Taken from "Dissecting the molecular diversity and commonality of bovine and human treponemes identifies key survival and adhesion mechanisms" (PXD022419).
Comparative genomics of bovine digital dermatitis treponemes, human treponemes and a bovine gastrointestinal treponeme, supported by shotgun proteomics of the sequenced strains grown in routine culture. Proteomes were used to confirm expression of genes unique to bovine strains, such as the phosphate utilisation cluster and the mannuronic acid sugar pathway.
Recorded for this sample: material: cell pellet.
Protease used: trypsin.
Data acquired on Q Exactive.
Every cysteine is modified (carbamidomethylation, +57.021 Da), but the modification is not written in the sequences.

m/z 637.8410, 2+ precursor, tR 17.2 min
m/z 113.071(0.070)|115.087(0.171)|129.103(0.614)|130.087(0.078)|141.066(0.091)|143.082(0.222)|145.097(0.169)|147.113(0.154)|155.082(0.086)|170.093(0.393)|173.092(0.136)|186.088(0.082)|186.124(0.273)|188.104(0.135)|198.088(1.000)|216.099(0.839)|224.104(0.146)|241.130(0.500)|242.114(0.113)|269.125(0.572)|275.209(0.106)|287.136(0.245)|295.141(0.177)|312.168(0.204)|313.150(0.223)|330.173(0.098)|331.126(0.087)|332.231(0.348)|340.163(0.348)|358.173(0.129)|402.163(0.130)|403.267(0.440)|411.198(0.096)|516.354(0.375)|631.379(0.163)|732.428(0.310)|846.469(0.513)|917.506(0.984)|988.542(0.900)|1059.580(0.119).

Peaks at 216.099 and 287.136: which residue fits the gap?
Gap of 71.037 observed, consistent with residue mass 71.037 for alanine (A).

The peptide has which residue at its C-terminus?
K, lysine.

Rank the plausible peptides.
GGTAAANTDLAGKK, 99%

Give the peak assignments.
{"115.09": "internal-AA-CO", "129.10": "y1-H2O", "130.09": "y1-NH3", "143.08": "internal-AA", "145.10": "internal-TA-CO", "147.11": "y1", "155.08": "internal-TA-H2O", "173.09": "internal-TA", "186.09": "internal-AN", "186.12": "internal-GK", "188.10": "a3", "198.09": "b3-H2O", "216.10": "b3", "269.13": "b4-H2O", "275.21": "y2", "287.14": "b4", "331.13": "internal-NTD", "332.23": "y3", "340.16": "b5-H2O", "358.17": "b5", "402.16": "internal-ANTD", "403.27": "y4", "411.20": "b6-H2O", "516.35": "y5", "631.38": "y6", "732.43": "y7", "846.47": "y8", "917.51": "y9", "988.54": "y10", "1059.58": "y11"}

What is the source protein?
Lipoprotein (TPHV1_20210, A0A0B7GT70, Treponema phagedenis), residues 60 to 73 (other genes whose proteins hold it: 1).